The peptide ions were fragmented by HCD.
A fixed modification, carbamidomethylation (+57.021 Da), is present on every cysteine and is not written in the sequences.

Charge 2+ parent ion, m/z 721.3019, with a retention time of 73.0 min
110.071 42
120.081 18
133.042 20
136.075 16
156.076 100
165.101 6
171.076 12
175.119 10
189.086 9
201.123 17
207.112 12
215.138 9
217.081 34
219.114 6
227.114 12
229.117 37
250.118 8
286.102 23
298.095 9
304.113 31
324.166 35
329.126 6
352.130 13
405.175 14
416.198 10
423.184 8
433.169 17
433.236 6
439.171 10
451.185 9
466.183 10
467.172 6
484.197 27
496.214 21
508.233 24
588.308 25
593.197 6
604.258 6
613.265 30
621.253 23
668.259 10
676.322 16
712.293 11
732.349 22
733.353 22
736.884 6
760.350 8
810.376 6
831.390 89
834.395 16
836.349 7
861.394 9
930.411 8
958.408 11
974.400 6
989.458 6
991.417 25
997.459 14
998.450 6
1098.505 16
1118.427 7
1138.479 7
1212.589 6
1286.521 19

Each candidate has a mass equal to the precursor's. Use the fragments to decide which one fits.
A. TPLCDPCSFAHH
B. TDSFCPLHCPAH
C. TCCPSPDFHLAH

Which one? B, TDSFCPLHCPAH. Series b and y, matched ions: 2 for A, 17 for B and 3 for C.

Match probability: 0.99
Annotation: y_1+ +H = 156.076, y_2+ +A = 227.114, y_3+ +P = 324.166, y_4+ +C = 484.197, y_5+ +H = 621.253, y_7+ +PL = 831.390, y_7++ = 416.198, y_8+ +C = 991.417, y_8++ = 496.214, y_9+ +F = 1138.479, y_10++ +S = 613.265, b_2+ +TD = 217.081, b_3+ +S = 304.113, b_4+ +F = 451.185, b_8+ = 958.408, b_9+ +C = 1118.427, b_11+ +PA = 1286.521, y_4-H2O+ = 466.183, y_10-H2O++ = 604.258, b_3-H2O+ = 286.102, b_4-H2O+ = 433.169, b_5-H2O+ = 593.197, a_2+ = 189.086, a_4+ = 423.184, a_8+ = 930.411, p-H2O++ = 712.293, int(HC) = 298.095, int(CPA) = 329.126, int(CPLH) = 508.233, int(PLHCPA) = 676.322, imm. H = 110.071, imm. F = 120.081, imm. C(cam) = 133.042